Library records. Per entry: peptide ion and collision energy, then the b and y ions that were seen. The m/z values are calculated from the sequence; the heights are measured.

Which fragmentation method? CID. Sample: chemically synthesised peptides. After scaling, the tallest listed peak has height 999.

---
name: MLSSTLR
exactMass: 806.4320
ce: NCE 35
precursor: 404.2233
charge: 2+
peak_mz: [175.119,245.132,282.161,288.203,332.164,338.703,389.251,419.196,476.283,520.244,563.315,633.328,676.399]
rel_int: [7,373,72,10,26,4,22,4,56,6,999,4,122]
assignment: ["y1","b2","y5(2+)","y2","b3","y6(2+)","y3","b4","y4","b5","y5","b6","y6"]

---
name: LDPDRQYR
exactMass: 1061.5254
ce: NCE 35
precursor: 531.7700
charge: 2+
peak_mz: [175.119,229.118,299.153,311.675,326.171,338.182,363.182,369.188,417.714,441.198,444.714,466.241,475.228,597.299,622.342,725.358,737.369,834.422,888.421,949.449]
rel_int: [6,4,1,85,1,3,1,4,999,1,2,9,2,1,4,1,1,3,8,1]
assignment: ["y1","b2","b5(2+)","y4(2+)","b3","y2","b6(2+)","y5(2+)","y6(2+)","b4","b7(2+)","y3","y7(2+)","b5","y4","b6","y5","y6","b7","y7"]

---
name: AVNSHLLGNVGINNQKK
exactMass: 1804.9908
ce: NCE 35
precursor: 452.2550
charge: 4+
peak_mz: [138.108,147.113,171.113,173.108,202.137,211.122,248.817,259.158,267.824,275.208,285.156,300.847,311.669,316.180,338.861,357.868,368.211,372.722,395.563,401.233,403.266,433.258,478.944,503.277,507.788,507.955,509.247,517.309,531.788,536.299,553.969,578.992,588.330,592.841,622.331,631.352,645.352,649.383,702.373,717.912,735.415,744.436,761.428,792.436,801.458,818.450,906.479,1005.548]
rel_int: [1,15,820,7,14,4,2,2,6,7,42,11,21,23,75,15,87,13,35,310,15,130,754,103,540,540,66,9,21,700,22,999,13,279,46,37,2,167,2,96,17,13,8,9,28,2,12,2]
assignment: ["y2(2+)","y1","b2","y4(3+)","y3(2+)","y5(3+)","y6(3+)","y4(2+)","y7(3+)","y2","b3","y8(3+)","b6(2+)","y5(2+)","y9(3+)","y10(3+)","b7(2+)","y6(2+)","y11(3+)","y7(2+)","y3","y12(3+)","y13(3+)","b10(2+)","y9(2+)","y14(3+)","b5","y4","b11(2+)","y10(2+)","b16(3+)","y16(3+)","b12(2+)","y11(2+)","b6","y5","b13(2+)","y12(2+)","b14(2+)","y13(2+)","b7","y6","y14(2+)","b8","y7","y15(2+)","b9","b10"]

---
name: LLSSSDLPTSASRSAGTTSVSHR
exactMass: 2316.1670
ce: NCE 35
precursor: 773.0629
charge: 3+
peak_mz: [227.175,249.643,293.159,312.178,314.207,394.206,399.210,401.239,422.717,458.236,488.271,498.278,585.310,603.298,623.318,658.346,658.837,686.358,702.353,716.383,737.381,752.877,787.406,801.403,813.435,816.415,844.427,857.945,910.455,914.483,915.459,915.464,958.975,959.989,1001.515,1002.491,1002.496,1003.505,1046.007,1072.552,1102.549,1158.597,1159.584,1245.629,1315.685,1316.667,1530.776,1631.823]
rel_int: [16,2,5,6,21,13,30,18,27,19,32,46,76,124,51,68,68,145,97,98,205,146,43,624,29,181,78,232,37,21,246,246,217,85,38,172,172,116,999,29,35,18,31,6,3,7,4,2]
assignment: ["b2","y4(2+)","y5(2+)","y2","b3","y7(2+)","y3","b4","y8(2+)","y9(2+)","b5","y4","y5","b6","y12(2+)","b13(2+)","y13(2+)","y6","y14(2+)","b7","b15(2+)","y15(2+)","y7","y16(2+)","b8","b17(2+)","y8","y17(2+)","b19(2+)","b9","y18(2+)","y9","y19(2+)","b20(2+)","b10","y20(2+)","y10","b21(2+)","y21(2+)","b11","y22(2+)","y11","b12","y12","b13","y13","b16","b17"]